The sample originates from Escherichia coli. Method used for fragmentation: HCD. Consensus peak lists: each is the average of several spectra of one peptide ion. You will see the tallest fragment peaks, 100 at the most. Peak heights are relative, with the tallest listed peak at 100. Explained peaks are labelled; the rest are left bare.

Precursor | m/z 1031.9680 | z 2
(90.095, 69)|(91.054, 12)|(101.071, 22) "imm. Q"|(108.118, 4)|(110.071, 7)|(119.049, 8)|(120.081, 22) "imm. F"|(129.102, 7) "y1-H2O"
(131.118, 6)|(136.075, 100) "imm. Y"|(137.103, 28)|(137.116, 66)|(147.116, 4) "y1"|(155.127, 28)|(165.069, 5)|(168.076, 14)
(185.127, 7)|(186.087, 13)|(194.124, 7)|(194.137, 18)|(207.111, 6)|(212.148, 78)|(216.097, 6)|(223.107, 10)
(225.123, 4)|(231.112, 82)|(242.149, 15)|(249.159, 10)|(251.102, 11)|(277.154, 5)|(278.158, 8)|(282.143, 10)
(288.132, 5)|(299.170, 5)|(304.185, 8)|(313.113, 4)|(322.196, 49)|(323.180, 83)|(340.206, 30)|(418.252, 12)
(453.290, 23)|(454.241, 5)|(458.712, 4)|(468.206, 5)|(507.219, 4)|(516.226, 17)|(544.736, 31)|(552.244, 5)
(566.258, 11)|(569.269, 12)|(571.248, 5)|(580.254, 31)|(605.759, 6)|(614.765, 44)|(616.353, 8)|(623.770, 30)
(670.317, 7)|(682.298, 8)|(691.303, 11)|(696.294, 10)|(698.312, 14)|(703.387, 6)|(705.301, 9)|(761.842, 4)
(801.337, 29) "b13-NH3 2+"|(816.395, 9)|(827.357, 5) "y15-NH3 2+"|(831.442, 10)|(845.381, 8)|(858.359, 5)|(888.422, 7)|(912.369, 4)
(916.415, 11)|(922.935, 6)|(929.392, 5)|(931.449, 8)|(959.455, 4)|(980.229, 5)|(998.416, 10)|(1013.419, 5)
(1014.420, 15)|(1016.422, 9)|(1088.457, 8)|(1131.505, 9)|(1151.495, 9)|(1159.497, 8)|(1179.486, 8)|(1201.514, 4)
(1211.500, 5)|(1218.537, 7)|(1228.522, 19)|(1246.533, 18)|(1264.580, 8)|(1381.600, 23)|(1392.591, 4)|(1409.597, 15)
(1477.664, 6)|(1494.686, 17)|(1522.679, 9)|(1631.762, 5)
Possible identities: {"[Carbamidomethyl]-FM[Carbamidomethyl]GR[Carbamidomethyl]DEFADGASYLQGK": "15%", "FM[Carbamidomethyl]GR[Carbamidomethyl]DEFAD[Carbamidomethyl]GASYLQGK": "10%", "FM[Carbamidomethyl]GR[Carbamidomethyl]DE[Carbamidomethyl]FADGASYLQGK": "10%", "FM[Carbamidomethyl]GR[Carbamidomethyl]D[Carbamidomethyl]EFADGASYLQGK": "10%"}